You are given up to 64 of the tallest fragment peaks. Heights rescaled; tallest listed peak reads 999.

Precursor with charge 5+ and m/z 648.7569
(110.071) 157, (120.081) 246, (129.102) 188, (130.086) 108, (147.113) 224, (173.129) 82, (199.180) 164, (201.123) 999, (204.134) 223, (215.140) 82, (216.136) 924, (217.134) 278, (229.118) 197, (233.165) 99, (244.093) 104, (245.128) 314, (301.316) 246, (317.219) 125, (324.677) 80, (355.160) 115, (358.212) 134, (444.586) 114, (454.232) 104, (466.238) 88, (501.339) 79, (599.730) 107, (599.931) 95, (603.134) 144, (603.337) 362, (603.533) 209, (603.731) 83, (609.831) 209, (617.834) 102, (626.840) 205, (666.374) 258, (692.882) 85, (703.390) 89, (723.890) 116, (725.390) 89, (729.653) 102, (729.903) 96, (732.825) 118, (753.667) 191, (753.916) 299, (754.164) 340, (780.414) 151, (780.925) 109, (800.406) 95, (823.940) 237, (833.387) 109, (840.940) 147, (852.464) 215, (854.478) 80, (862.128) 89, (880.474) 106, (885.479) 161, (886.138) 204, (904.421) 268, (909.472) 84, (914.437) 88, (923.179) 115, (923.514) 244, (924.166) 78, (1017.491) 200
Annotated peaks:
110.071 → H immonium
120.081 → F immonium
129.102 → y1-H2O+
130.086 → y1-NH3+
147.113 → y1+
201.123 → a2+
204.134 → y2+
229.118 → b2+
317.219 → y3+
358.212 → internal LPF
444.586 → y12+++
501.339 → y5+
603.134 → y27^5
603.337 → y27^5 iso1
603.533 → y27^5 iso2
603.731 → y27^5 iso3
609.831 → y11++
666.374 → y12++
723.890 → y13++
823.940 → y15++
852.464 → y23+++
885.479 → y24+++
909.472 → b8+
923.179 → y25+++
923.514 → y25+++ iso1
Possible sequences: {"DLPFIVSHRLSNTLSLDIHENHSLALLGK": "99%"}
PTMs: none; Elemental formula: C145H235N41O43; Precursor error: +0.6 ppm; Bond coverage: 13 of 28; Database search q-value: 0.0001; Residues the ladder does not order: D1-L2, P3-F4, S7-H8, R9-L14, S15-L16, H19-L24, A25-L26

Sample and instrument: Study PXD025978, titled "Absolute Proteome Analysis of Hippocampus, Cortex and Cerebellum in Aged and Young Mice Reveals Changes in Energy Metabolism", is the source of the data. Source species: Mus musculus. Digestion enzyme: trypsin. The spectra come from Q Exactive HF, and fragmentation was by HCD.